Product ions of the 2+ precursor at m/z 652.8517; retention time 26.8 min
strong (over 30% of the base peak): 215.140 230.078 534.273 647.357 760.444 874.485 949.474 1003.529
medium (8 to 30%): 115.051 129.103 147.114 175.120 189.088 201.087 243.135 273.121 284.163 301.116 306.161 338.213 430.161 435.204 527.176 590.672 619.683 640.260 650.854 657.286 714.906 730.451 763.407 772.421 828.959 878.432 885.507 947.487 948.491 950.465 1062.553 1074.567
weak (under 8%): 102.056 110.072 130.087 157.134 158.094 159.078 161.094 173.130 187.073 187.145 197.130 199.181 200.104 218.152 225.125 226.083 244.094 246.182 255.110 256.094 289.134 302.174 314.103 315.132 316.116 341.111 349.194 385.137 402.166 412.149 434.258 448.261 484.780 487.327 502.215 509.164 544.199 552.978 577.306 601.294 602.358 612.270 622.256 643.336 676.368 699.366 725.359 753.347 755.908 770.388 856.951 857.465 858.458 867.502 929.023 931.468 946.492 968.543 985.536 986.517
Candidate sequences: {"ELIADSVEVMAK": "fairly confident, 90%"}
Chemical formula: C56H97N13O20S
Calculated mass: 1303.6694 Da
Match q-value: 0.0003
Interpreted peaks:
y1: 147.114
y2: 218.152
y3: 349.194
y4: 448.261
y5: 577.306
y6: 676.368
y7: 763.407
y8: 878.432
y9: 949.474
y10: 1062.553
b2: 243.135
y1-H2O: 129.103
y1-NH3: 130.087
y9-H2O: 931.468
b2-H2O: 225.125
b3-H2O: 338.213
a1: 102.056
a2: 215.140
Likely also present: GGDAENLIVEMR/2 at m/z 652.32, with b2 115.051, y1 175.120, b3 230.078, b4 301.116, y2 306.161, b5 430.161, y3 435.204, y4 534.273, y5 647.357, b7 657.286, y6 760.444, y7 874.485, y8 1003.529, y9 1074.567

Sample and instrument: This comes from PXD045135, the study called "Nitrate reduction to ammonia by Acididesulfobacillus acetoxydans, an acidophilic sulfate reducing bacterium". The origin of the sample is Acididesulfobacillus acetoxydans. Sample details: strain: DSM 29876; material: cells; medium: anoxic basal medium with glycerol and yeast extract; time: mid-exponential phase; treatment: nitrate as electron acceptor (20 mM nitrate). Proteins were cut into peptides with trypsin. Spectra were recorded on Orbitrap Exploris 480 using HCD fragmentation.